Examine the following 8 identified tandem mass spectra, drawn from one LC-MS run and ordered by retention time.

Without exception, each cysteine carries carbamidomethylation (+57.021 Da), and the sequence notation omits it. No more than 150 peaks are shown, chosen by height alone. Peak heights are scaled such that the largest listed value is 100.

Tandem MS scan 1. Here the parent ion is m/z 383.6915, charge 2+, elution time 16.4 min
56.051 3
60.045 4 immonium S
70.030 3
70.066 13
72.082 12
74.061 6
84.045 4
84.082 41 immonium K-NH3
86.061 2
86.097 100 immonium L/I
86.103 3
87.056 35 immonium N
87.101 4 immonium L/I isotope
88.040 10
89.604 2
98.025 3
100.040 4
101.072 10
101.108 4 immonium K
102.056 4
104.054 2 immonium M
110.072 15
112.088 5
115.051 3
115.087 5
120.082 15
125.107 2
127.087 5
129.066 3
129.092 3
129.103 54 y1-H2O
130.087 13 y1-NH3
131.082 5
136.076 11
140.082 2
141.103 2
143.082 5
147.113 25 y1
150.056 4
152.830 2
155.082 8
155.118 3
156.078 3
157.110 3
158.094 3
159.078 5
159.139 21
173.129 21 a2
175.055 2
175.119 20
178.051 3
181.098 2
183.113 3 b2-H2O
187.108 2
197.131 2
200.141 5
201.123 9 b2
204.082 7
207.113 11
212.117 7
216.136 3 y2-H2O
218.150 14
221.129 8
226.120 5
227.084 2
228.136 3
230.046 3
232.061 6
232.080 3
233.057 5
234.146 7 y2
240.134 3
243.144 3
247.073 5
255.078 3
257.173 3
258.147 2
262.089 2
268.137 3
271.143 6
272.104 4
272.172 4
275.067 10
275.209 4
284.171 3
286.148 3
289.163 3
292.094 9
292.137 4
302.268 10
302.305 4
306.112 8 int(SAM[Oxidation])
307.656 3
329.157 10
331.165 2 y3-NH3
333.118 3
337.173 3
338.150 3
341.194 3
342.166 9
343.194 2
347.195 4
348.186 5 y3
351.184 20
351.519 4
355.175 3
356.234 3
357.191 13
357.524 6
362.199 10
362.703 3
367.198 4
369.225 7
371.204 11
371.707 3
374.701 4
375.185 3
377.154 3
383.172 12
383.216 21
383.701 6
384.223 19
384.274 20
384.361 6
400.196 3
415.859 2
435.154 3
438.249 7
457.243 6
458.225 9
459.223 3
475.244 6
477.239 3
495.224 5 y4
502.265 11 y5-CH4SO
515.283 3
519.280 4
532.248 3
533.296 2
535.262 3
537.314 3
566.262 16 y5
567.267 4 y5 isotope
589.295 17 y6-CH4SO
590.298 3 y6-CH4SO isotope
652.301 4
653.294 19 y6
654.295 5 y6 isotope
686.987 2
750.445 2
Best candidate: LSAM[Oxidation]NSK [99%]
Modifications: oxidation on M4; Molecular formula: C30H55N9O12S; Calculated mass: 765.3691 Da; Share of listed intensity explained: 38%; Bond coverage: 6 of 6; From protein: Soluble NSF Attachment Protein (SNAP) Receptor (SNARE) (SNR18, D7FPU1); Order taken from the database: none

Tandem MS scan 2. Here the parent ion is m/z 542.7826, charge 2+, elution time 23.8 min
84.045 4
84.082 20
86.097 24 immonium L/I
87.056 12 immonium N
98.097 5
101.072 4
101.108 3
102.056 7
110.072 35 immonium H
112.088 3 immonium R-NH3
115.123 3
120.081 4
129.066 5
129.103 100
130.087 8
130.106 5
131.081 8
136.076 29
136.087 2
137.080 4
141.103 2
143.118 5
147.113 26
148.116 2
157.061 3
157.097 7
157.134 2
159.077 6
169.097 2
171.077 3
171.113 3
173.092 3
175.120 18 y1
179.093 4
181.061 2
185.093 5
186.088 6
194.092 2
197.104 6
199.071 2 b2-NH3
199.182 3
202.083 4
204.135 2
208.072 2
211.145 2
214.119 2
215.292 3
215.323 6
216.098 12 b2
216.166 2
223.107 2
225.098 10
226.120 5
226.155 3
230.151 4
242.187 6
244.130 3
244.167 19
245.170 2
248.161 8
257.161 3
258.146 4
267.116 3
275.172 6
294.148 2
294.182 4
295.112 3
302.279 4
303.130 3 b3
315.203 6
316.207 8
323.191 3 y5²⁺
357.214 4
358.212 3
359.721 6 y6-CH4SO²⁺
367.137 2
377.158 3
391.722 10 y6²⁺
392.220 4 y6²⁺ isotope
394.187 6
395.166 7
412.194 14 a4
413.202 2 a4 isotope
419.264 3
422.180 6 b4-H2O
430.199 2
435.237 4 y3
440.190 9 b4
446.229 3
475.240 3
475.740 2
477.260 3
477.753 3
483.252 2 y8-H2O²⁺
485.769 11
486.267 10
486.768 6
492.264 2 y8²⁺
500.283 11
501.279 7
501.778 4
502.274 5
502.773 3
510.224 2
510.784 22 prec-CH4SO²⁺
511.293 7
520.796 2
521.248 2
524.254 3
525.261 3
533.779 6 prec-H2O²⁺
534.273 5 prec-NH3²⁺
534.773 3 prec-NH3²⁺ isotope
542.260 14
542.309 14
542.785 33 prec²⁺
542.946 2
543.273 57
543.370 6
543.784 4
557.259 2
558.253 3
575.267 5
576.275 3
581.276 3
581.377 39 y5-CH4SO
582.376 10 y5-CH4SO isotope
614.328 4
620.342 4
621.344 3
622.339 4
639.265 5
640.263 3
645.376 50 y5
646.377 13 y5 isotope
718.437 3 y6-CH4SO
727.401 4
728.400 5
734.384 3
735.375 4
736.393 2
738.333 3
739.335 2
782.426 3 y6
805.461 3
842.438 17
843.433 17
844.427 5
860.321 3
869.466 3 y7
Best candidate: TNSHPIM[Oxidation]IR [98%]
Modifications: oxidation on M7; Molecular formula: C45H77N15O14S; Calculated mass: 1083.5495 Da; Share of listed intensity explained: 32%; Bond coverage: 6 of 8; From protein: L-ascorbate peroxidase (APX, D7G168); Order taken from the database: P5-I6, M7-I8

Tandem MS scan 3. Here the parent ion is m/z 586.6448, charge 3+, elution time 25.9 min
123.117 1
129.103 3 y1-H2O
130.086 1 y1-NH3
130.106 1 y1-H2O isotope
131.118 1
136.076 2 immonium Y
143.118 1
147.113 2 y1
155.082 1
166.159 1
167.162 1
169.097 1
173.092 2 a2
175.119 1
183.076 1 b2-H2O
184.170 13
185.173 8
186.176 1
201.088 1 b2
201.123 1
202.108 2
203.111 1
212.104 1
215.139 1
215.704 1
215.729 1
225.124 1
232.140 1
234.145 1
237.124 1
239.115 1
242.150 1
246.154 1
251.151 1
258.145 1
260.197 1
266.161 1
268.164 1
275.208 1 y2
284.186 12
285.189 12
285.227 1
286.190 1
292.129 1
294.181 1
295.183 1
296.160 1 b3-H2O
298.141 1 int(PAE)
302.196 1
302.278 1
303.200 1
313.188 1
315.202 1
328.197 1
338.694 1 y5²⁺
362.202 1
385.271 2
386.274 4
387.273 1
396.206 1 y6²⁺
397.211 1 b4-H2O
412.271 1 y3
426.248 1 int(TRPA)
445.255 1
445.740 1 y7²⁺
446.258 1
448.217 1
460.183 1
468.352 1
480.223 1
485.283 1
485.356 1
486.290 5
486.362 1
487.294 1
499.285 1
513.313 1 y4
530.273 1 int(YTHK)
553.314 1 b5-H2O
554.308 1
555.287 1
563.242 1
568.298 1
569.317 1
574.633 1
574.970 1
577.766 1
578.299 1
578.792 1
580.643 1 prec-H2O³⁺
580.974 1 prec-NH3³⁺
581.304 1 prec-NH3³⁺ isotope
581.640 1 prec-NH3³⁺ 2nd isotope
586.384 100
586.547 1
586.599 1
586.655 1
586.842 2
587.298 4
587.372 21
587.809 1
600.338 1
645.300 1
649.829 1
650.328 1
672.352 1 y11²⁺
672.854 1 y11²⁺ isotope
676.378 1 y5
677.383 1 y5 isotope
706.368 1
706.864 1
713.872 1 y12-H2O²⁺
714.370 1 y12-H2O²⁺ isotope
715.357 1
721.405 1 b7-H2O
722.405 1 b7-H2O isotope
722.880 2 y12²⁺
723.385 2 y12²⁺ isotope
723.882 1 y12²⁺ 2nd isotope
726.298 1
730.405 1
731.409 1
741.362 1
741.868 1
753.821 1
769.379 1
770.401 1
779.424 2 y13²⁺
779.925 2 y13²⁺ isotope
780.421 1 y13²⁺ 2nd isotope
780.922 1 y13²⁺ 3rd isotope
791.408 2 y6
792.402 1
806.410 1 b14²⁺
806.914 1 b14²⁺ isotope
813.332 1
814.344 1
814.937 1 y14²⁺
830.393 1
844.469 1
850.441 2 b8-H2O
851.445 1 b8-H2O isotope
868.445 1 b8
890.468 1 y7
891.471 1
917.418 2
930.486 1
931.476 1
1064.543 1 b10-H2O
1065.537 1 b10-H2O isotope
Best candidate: EAITRPAEVDYTHKK [99%]
Modifications: none; Molecular formula: C77H124N22O25; Calculated mass: 1756.9108 Da; Share of listed intensity explained: 15%; Bond coverage: 11 of 14; From protein: Elongation factor G, mitochondrial (PEFG, D8LFY4); Order taken from the database: R5-E8

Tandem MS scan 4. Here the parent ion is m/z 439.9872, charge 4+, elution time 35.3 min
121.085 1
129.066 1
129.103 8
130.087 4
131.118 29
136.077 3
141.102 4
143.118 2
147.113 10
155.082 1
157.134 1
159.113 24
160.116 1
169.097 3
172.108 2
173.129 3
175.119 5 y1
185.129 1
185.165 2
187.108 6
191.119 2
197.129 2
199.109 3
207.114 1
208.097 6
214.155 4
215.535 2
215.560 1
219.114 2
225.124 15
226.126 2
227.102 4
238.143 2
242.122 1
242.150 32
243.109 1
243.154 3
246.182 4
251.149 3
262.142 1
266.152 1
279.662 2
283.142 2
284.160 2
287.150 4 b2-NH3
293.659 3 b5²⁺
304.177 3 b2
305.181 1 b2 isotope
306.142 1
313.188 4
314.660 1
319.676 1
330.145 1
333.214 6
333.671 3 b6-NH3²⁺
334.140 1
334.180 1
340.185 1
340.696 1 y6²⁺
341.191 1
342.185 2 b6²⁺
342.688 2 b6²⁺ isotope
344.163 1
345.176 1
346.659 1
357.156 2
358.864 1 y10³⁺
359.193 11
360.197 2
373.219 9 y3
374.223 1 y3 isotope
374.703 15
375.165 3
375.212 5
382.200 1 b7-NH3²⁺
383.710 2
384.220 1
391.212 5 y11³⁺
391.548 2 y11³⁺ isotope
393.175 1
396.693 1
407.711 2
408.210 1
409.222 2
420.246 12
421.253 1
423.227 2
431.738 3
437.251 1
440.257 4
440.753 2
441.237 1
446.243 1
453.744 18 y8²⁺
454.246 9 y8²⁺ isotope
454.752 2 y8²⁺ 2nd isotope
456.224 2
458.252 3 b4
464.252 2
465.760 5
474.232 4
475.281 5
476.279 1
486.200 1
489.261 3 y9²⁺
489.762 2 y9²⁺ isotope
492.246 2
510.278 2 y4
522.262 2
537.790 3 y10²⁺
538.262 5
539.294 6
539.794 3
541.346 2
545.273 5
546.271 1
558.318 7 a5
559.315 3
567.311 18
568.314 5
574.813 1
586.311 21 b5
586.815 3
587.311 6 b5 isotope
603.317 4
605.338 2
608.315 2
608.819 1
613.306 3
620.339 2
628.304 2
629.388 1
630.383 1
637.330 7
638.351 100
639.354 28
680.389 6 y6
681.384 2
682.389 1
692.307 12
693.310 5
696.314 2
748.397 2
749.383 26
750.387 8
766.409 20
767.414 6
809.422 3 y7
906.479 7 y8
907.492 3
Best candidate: FRPGQPPAPELGHPTR [99%]
Modifications: none; Molecular formula: C79H121N25O21; Calculated mass: 1755.9169 Da; Share of listed intensity explained: 18%; Bond coverage: 11 of 15; From protein: Rab GDP dissociation inhibitor (GDIC1, D8LRP8); Order taken from the database: F1-R2, P3-G4, L11-G12, P14-T15

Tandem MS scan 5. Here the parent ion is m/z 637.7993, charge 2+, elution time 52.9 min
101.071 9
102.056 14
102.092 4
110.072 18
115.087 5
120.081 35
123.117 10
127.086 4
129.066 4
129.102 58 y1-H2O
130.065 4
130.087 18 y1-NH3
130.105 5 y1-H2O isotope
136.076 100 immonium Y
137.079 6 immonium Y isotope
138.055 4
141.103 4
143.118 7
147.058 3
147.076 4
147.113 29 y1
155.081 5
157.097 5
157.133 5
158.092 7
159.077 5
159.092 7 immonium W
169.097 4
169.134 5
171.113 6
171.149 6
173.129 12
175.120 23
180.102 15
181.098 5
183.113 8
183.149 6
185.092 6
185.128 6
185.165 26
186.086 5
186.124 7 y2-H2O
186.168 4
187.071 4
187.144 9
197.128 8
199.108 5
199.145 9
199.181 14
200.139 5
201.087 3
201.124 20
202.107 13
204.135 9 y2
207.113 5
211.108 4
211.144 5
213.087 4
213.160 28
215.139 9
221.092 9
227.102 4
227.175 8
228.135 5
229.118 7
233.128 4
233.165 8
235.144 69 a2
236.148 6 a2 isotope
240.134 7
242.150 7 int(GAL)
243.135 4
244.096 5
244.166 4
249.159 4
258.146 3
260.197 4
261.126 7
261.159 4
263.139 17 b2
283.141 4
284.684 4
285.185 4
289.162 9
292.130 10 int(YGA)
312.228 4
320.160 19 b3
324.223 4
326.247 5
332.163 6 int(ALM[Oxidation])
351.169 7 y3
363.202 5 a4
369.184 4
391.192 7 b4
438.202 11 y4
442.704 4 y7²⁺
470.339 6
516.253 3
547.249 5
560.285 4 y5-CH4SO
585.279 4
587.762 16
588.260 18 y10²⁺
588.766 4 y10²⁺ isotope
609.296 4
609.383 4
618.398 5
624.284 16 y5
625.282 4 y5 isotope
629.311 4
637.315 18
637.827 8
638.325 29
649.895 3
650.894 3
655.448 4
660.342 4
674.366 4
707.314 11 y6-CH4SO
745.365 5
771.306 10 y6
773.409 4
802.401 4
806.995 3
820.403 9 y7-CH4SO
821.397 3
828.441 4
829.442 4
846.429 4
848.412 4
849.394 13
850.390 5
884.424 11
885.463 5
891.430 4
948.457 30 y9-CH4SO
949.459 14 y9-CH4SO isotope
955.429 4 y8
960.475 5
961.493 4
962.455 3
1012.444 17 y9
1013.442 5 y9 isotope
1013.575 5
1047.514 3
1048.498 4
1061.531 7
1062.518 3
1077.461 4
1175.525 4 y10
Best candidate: VYGALM[Oxidation]WSM[Oxidation]GK [99%]
Modifications: oxidation on M6 and oxidation on M9; Molecular formula: C57H87N13O16S2; Calculated mass: 1273.5835 Da; Share of listed intensity explained: 41%; Bond coverage: 10 of 10; From protein: RME1, RME-1/EHD family ATPase with a C-terminal EH domain (RME1, D7G401); Order taken from the database: none

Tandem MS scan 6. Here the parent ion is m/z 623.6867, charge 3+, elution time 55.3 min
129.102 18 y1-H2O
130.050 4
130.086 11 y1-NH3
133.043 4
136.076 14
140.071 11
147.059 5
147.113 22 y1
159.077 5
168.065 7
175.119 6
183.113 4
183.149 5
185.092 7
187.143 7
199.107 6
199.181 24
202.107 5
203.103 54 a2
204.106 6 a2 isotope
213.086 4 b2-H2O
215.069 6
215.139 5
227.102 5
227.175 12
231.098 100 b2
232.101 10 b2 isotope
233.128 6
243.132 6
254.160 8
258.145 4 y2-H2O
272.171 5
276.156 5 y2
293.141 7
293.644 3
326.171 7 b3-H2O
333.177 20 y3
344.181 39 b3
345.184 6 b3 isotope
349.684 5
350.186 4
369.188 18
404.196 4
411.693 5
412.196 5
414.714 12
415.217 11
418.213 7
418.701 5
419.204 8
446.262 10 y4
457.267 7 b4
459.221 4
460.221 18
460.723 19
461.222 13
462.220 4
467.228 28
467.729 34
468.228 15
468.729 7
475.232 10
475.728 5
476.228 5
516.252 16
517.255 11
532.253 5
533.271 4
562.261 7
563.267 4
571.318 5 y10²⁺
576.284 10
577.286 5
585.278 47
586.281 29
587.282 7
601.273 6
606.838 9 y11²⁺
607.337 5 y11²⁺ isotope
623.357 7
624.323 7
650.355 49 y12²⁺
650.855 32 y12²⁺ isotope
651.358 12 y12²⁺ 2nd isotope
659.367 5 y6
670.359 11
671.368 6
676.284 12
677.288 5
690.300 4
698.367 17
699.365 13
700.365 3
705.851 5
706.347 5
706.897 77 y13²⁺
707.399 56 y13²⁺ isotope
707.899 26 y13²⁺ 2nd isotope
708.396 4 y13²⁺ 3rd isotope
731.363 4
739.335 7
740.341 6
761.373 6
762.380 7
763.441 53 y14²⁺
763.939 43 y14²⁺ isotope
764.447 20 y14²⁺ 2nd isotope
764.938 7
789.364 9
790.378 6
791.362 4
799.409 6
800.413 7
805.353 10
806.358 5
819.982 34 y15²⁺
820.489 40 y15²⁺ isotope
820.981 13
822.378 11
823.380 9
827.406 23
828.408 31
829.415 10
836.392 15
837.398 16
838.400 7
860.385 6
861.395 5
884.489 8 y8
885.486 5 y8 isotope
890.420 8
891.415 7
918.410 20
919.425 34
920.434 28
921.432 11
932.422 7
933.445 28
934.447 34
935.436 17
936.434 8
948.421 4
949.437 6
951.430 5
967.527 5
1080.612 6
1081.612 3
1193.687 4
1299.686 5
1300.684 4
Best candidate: TEIIISATRPQNVLGEK [99%]
Modifications: none; Molecular formula: C81H141N23O27; Calculated mass: 1868.0367 Da; Share of listed intensity explained: 41%; Bond coverage: 12 of 16; From protein: 40S ribosomal protein S3 (Esi_0073_0071, D7G6B0); Order taken from the database: T1-E2, T8-R9, P10-Q11, N12-V13

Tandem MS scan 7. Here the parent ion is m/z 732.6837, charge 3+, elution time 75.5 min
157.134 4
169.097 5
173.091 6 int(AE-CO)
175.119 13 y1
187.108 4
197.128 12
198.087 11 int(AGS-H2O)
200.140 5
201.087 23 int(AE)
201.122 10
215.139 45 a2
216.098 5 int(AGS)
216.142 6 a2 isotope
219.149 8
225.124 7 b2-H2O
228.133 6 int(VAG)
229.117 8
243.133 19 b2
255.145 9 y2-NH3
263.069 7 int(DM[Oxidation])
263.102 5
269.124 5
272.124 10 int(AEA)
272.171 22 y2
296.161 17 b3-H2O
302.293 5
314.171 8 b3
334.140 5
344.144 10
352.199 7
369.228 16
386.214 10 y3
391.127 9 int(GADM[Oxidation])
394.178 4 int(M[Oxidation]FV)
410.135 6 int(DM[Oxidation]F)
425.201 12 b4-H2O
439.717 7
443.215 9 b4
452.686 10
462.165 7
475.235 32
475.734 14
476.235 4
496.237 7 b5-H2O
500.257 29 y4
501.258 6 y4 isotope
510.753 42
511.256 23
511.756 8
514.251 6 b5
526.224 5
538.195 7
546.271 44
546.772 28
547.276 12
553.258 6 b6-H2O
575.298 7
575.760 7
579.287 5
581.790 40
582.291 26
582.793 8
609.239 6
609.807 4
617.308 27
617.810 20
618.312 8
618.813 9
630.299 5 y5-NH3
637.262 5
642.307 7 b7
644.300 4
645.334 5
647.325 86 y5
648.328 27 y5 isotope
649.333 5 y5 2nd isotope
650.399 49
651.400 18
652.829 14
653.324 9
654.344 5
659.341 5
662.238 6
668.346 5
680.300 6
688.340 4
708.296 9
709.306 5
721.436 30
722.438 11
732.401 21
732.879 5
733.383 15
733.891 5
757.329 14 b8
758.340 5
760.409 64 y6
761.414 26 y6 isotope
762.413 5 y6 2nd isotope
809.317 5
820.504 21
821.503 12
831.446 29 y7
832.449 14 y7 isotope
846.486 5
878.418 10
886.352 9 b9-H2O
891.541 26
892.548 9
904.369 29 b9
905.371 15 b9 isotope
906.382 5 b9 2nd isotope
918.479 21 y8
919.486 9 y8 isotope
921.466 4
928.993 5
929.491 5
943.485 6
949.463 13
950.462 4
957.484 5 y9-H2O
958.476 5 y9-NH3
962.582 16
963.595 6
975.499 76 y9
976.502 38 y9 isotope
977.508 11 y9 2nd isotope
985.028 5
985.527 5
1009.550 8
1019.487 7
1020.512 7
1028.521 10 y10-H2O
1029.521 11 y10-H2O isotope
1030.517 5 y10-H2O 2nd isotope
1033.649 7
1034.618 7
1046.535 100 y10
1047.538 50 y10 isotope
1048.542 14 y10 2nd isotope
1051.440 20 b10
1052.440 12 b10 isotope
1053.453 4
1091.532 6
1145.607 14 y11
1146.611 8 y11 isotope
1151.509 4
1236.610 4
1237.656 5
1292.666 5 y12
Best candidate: EIAEAGADM[Oxidation]FVAGSAIFNNPR [99%]
Modifications: oxidation on M9; Molecular formula: C95H146N26O32S; Calculated mass: 2195.0317 Da; Share of listed intensity explained: 52%; Bond coverage: 18 of 20; From protein: Ribulose-phosphate 3-epimerase (RPE, D8LBH8); Order taken from the database: E1-I2, G6-A7

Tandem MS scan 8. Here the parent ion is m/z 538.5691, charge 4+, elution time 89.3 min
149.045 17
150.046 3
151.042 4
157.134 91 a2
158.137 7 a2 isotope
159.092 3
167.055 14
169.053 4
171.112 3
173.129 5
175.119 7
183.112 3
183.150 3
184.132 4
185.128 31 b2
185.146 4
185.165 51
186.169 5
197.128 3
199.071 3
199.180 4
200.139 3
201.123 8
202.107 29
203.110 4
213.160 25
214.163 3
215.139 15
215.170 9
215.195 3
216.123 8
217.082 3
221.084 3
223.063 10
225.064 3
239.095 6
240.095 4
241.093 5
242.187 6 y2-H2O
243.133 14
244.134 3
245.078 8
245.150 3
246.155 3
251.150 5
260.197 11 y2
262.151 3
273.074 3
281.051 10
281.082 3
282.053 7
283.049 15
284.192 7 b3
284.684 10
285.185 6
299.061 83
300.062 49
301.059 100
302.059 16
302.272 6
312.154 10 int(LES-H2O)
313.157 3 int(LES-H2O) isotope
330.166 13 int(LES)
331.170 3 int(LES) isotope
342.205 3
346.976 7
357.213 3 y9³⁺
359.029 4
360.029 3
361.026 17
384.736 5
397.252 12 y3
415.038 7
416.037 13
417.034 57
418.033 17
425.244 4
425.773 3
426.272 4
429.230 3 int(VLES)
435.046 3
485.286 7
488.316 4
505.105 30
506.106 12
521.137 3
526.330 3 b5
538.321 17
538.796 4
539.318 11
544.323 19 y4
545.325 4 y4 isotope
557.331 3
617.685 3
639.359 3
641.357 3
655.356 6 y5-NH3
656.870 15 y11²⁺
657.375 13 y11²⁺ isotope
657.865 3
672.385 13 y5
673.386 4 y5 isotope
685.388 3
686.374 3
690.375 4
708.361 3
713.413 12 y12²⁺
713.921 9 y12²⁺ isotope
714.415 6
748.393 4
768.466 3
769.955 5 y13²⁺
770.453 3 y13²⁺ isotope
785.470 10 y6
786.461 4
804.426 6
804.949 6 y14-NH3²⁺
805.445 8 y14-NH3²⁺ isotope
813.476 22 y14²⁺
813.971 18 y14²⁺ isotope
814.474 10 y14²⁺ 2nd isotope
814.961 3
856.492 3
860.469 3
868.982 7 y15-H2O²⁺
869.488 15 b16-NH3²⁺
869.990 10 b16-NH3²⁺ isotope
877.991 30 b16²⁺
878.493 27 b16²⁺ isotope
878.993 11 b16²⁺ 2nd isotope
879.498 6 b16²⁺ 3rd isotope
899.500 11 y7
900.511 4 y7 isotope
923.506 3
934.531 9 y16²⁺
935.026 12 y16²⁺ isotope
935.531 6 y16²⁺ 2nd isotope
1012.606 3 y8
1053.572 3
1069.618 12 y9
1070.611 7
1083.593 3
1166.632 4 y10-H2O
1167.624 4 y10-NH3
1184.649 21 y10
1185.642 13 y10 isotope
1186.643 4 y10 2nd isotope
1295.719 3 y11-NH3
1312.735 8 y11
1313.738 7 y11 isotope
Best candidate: AIVLESLLKDGLNLQFHLK [99%]
Modifications: none; Molecular formula: C100H167N25O27; Calculated mass: 2150.2463 Da; Share of listed intensity explained: 39%; Bond coverage: 15 of 18; From protein: Mercuric reductase A (Esi_0098_0083, D7G9I3); Order taken from the database: A1-I2, L4-E5, L18-K19

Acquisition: The sample derives from Ectocarpus siliculosus. Proteins were cut into peptides with trypsin. For these measurements the instrument was Q Exactive HF-X and fragmentation was done by HCD.